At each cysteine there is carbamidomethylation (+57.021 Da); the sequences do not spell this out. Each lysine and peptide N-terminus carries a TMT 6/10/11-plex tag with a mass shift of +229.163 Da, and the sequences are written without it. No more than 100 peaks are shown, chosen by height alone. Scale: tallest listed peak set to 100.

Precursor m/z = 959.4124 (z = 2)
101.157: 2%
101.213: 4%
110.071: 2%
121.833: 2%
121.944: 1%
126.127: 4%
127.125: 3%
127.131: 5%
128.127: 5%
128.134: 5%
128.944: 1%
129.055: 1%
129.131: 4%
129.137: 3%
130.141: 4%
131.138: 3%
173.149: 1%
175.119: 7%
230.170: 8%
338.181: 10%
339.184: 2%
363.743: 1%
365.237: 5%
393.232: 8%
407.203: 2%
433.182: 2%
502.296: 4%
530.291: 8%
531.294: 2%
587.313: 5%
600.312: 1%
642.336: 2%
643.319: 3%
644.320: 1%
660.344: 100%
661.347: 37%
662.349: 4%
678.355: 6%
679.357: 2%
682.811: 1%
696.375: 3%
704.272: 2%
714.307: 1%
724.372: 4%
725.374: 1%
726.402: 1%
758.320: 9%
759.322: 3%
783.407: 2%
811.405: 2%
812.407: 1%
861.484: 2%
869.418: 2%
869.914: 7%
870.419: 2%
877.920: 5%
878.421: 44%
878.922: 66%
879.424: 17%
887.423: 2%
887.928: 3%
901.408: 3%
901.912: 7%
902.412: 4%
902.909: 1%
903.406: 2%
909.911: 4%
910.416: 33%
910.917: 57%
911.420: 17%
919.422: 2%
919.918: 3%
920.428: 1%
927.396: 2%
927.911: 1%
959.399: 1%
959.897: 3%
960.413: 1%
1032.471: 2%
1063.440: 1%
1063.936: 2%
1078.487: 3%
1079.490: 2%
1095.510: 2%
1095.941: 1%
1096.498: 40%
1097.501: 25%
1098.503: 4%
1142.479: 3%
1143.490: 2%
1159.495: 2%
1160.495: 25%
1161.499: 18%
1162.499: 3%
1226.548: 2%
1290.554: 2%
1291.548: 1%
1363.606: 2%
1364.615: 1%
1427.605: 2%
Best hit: YHGHSM[Oxidation]SDPGVS[Phospho]YR
Match probability: 0.99
Modifications: oxidation on M6 and phosphorylation on S12 | Calculated mass: 1916.8080 Da | Precursor mass error: +1.2 ppm | Bond coverage: 8 of 13 | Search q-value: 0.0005
Identified fragments: 175.119 -> y1 +R; 338.181 -> y2 +Y; 758.320 -> y6; 393.232 -> b1 +Y; 530.291 -> b2 +H; 587.313 -> b3 +G; 724.372 -> b4 +H; 811.405 -> b5 +S; 1160.495 -> b8 +M[Oxidation]SD; 407.203 -> y3-98; 660.344 -> y6-98; 1290.554 -> y12-98; 1427.605 -> y13-98; 714.307 -> y13-98(2+); 1096.498 -> b8-64; 1142.479 -> b8-18; 365.237 -> a1; 502.296 -> a2; 696.375 -> a4; 783.407 -> a5; 910.416 -> precursor-98(2+); 110.071 -> immonium H; 230.170 -> intact tag; 126.127 -> tag reporter; 127.125 -> tag reporter; 127.131 -> tag reporter; 128.127 -> tag reporter; 128.134 -> tag reporter; 129.131 -> tag reporter; 129.137 -> tag reporter; 130.141 -> tag reporter; 131.138 -> tag reporter; 339.184 -> y2+i; 531.294 -> b2+i; 661.347 -> y6-98+i; 662.349 -> y6-98+2i; 725.374 -> b4+i; 759.322 -> y6+i; 812.407 -> b5+i; 910.917 -> precursor-98(2+)+i; 911.420 -> precursor-98(2+)+2i; 1097.501 -> b8-64+i; 1098.503 -> b8-64+2i; 1143.490 -> b8-18+i; 1161.499 -> b8+i; 1162.499 -> b8+2i; 1291.548 -> y12-98+i

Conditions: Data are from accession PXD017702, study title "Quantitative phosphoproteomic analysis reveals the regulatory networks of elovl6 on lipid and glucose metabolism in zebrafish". The sample under study is from Danio rerio. The study asks how loss of the fatty acid elongase elovl6 rewires lipid and glucose metabolism in zebrafish liver. Livers of wild-type and elovl6 knockout fish (three fish pooled per sample, three samples per genotype) were analysed by transcriptomics, TMT proteomics and TMT phosphoproteomics. These runs are high-pH fractions of one TMT-labelled, phosphopeptide-enriched pool holding both genotypes. Sample details: material: liver; extract: IMAC phosphopeptide enrichment; tmt mix: wild type and elovl6 knockout livers. Protease: trypsin. Instrument and fragmentation method: Q Exactive Plus, HCD.